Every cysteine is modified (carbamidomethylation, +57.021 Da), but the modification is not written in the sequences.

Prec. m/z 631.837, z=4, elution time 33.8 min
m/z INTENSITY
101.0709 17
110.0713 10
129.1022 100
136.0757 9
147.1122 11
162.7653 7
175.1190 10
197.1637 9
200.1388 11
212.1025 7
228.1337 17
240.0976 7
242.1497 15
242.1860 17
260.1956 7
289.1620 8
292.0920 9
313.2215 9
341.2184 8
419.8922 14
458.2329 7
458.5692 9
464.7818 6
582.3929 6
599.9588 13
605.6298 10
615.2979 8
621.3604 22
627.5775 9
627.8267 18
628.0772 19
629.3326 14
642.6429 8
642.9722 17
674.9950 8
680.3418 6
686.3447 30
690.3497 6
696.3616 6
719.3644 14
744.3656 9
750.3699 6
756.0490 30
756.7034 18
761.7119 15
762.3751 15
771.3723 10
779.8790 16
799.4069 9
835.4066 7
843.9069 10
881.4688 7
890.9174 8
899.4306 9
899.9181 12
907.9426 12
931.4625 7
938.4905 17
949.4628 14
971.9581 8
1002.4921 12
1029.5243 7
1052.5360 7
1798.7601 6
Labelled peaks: 175.1190: y1 +R, 464.7818: y7++, 629.3326: y10++ +AEE, 419.8922: y10+++, 458.2329: y11+++ +D, 744.3656: y12++ +D, 779.8790: y13++ +A, 843.9069: y14++ +Q, 907.9426: y15++ +Q, 605.6298: y15+++, 971.9581: y16++ +Q, 761.7119: y19+++ +QVL, 799.4069: y20+++ +I, 242.1860: b2 +KI, 582.3929: b5 +QVL, 771.3723: y13-NH3++, 835.4066: y14-NH3++, 899.4306: y15-NH3++, 627.5775: parent-NH3++++, 341.2184: internal IQV, 101.0709: immonium Q, 458.5692: y11+++ iso1, 627.8267: parent-NH3++++ iso1, 628.0772: parent-NH3++++ iso2
Best match: KIQVLQQQADDAEERAERLQR [99%]
Modifications: none
Formula: C104H178N36O37
Monoisotopic mass: 2523.3154 Da
Explained intensity: 33%
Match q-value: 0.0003
Order taken from the database: Q3-L5, A12-E14, R15-Q20

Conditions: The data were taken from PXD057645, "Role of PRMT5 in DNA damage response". The sample was prepared from Homo sapiens. Sample conditions: treatment: untreated. For digestion, trypsin was used. Fragmentation by HCD; spectra measured on Orbitrap Exploris 240.